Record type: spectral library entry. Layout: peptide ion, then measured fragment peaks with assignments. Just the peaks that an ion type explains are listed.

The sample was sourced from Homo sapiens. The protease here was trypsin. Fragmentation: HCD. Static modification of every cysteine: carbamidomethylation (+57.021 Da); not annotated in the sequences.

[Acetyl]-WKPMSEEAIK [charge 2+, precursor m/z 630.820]
(129.104, 100.0) y1-H2O,
(130.088, 3.3) y1-NH3,
(147.114, 6.4) y1,
(159.093, 1.9) immonium W,
(201.105, 9.8) a1,
(217.084, 1.3) internal SE,
(229.100, 6.4) b1,
(260.200, 1.7) y2,
(316.134, 1.9) internal PMS,
(331.237, 3.6) y3,
(417.166, 2.5) internal SEEA,
(445.177, 4.0) internal PMSE,
(452.730, 4.3) y8²⁺,
(454.248, 1.3) b3,
(460.280, 3.2) y4,
(507.770, 1.4) y9-H2O²⁺,
(508.266, 3.1) y9-NH3²⁺,
(516.778, 14.7) y9²⁺,
(574.223, 5.1) internal PMSEE,
(589.328, 1.8) y5,
(622.312, 1.5) parent-NH3²⁺,
(645.261, 16.3) internal PMSEEA,
(676.357, 7.1) y6,
(807.398, 5.6) y7,
(886.441, 5.2) y8-H2O,
(904.452, 95.0) y8,
(1032.547, 4.3) y9
How sure: very likely, 90%